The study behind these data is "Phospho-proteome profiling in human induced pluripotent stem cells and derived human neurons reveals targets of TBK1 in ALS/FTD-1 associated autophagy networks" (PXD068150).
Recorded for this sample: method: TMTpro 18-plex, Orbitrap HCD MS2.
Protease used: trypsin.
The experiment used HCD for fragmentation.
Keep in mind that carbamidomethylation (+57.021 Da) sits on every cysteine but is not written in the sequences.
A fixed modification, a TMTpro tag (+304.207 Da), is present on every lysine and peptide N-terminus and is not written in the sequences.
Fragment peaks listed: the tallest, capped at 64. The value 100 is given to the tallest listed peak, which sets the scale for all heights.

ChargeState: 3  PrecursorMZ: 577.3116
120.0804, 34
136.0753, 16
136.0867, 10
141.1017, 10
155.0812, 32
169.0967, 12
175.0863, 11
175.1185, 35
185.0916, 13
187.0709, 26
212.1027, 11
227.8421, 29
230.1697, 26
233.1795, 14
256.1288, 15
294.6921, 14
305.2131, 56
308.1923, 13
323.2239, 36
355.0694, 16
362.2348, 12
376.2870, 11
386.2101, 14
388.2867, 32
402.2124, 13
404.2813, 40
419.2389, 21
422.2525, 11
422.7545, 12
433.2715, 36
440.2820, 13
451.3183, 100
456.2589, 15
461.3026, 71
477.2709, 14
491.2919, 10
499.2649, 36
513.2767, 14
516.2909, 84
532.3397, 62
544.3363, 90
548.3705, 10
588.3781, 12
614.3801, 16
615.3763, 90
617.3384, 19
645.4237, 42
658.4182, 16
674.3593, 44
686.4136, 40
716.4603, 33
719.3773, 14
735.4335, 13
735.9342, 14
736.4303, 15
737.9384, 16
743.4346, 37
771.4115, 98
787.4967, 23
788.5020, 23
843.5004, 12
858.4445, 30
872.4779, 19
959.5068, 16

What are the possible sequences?
#1 VGPGAGESPGTPPFR: 99%

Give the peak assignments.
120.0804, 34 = immonium F
136.0753, 16 = ?
136.0867, 10 = ?
141.1017, 10 = ?
155.0812, 32 = int. GP
169.0967, 12 = ?
175.0863, 11 = ?
175.1185, 35 = y1
185.0916, 13 = int. SP
187.0709, 26 = int. GE
212.1027, 11 = int. GPG
227.8421, 29 = ?
230.1697, 26 = ?
233.1795, 14 = ?
256.1288, 15 = int. PGT
294.6921, 14 = ?
305.2131, 56 = intact tag
308.1923, 13 = ?
323.2239, 36 = ?
355.0694, 16 = ?
362.2348, 12 = ?
376.2870, 11 = a1
386.2101, 14 = y7++
388.2867, 32 = ?
402.2124, 13 = y3-NH3
404.2813, 40 = b1
419.2389, 21 = y3
422.2525, 11 = ?
422.7545, 12 = ?
433.2715, 36 = ?
440.2820, 13 = ?
451.3183, 100 = ?
456.2589, 15 = ?
461.3026, 71 = b2
477.2709, 14 = ?
491.2919, 10 = ?
499.2649, 36 = y4-NH3
513.2767, 14 = ?
516.2909, 84 = y4
532.3397, 62 = ?
544.3363, 90 = ?
548.3705, 10 = ?
588.3781, 12 = ?
614.3801, 16 = ?
615.3763, 90 = b4
617.3384, 19 = y5
645.4237, 42 = ?
658.4182, 16 = a5
674.3593, 44 = y6
686.4136, 40 = b5
716.4603, 33 = ?
719.3773, 14 = ?
735.4335, 13 = ?
735.9342, 14 = ?
736.4303, 15 = ?
737.9384, 16 = ?
743.4346, 37 = b6
771.4115, 98 = y7
787.4967, 23 = ?
788.5020, 23 = ?
843.5004, 12 = ?
858.4445, 30 = y8
872.4779, 19 = b7
959.5068, 16 = b8

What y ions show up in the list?
y1, y3, y4, y5, y6, y7 and y8.

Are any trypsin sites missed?
No.